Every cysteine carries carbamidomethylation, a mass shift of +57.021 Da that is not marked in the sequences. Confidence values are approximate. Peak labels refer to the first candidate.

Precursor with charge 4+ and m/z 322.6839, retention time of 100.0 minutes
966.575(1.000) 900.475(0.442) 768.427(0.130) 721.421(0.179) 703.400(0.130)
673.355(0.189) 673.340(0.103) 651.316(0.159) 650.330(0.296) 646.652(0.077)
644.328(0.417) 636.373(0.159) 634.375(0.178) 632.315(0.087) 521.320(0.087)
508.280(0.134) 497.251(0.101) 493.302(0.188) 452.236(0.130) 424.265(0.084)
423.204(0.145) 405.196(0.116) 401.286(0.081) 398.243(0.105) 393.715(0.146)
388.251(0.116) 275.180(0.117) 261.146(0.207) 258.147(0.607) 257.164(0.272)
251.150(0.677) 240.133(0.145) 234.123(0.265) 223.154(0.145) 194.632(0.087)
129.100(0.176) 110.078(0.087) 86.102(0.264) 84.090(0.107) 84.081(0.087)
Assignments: imm(K-NH3) 84.081, y1-H2O 129.100, y3^2+ 194.632, a2 223.154, b2 251.150, y2-NH3 258.147, y3 388.251, b7^2+ 393.715, b6 673.340, b7-H2O 768.427, b8 900.475
Interpretation: LHPTHSINIQK (45%) or LHPTHSLNIQK (45%)
The I/L forms fit the peaks equally well.

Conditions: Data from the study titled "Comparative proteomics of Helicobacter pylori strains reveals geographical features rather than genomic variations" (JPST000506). Sample conditions: organism: Helicobacter pylori. Digestion was done with trypsin.